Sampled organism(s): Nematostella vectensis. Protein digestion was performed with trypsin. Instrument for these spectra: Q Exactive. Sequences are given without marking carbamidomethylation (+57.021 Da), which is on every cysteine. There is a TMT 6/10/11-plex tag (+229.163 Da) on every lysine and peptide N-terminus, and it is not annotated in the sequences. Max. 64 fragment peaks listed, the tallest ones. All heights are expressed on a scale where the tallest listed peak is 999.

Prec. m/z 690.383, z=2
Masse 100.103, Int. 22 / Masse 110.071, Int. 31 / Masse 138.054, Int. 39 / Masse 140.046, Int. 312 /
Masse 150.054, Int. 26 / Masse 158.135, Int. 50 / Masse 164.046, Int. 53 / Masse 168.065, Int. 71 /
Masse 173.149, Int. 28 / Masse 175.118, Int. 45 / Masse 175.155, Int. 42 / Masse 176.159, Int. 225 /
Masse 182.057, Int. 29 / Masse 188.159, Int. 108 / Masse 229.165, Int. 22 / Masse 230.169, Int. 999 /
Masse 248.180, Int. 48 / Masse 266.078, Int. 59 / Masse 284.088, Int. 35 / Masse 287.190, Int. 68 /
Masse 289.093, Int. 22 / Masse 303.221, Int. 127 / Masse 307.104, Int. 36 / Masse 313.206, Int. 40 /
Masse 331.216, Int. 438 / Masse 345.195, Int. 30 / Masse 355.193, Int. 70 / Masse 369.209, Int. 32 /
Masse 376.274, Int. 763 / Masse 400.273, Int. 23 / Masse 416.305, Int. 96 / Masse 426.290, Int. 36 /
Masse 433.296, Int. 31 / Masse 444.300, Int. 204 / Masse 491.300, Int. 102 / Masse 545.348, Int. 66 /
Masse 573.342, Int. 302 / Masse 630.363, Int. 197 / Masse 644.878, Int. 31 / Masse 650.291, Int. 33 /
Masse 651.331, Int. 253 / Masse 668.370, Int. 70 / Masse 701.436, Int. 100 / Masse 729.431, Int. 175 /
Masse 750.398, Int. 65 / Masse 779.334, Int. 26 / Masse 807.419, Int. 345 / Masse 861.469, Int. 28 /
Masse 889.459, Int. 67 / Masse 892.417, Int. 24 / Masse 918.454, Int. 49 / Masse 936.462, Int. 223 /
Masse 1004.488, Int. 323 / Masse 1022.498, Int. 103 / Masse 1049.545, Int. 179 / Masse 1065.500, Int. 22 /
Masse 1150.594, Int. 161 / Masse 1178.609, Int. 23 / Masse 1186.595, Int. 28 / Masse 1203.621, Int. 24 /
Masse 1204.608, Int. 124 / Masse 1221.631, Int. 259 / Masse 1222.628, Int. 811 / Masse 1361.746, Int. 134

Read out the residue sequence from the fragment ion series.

The precursor m/z of 690.383 at charge 2+ translates to a neutral mass of 1378.751 Da.

y fragments, read from the C-terminus, starting with one water and one proton (19.018):
y1 376.274: +357.256 = K(+229.16)
y2 491.300: +115.026 = D
y3 651.331: +160.031 = C(+57.02)
y4 750.398: +99.067 = V
y5 807.419: +57.021 = G
y6 936.462: +129.043 = E
y7 1049.545: +113.083 = L/I
From the last y ion to the whole peptide (MH+): 330.21 = T with the terminal +229.16

b ions, from the N-terminus, starting at a proton (1.007):
b1 331.216: +330.209 = T with the terminal +229.16
b2 444.300: +113.084 = L/I
b3 573.342: +129.042 = E
b4 630.363: +57.021 = G
b5 729.431: +99.068 = V
b6 889.459: +160.028 = C(+57.02)
b7 1004.488: +115.029 = D
Step from the final b ion to the whole peptide (MH+ - H2O): 357.26 = K(+229.16)

The peptide that matches is TIEGVCDK, with a calculated mass of 1378.753 Da. Caveat: nothing in these steps tells L from I.

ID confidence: very high
Assignments: 230.169: cleaved tag | 376.274: y1 | 331.216: b1 | 807.419: y5 | 1004.488: b7 | 573.342: b3 | 651.331: y3 | 936.462: y6 | 444.300: b2 | 630.363: b4 | 1049.545: y7 | 729.431: b5 | 303.221: a1 | 491.300: y2 | 701.436: a5 | 416.305: a2 | 889.459: b6 | 545.348: a3 | 750.398: y4 | 918.454: y6-H2O | 426.290: b2-H2O | 861.469: a6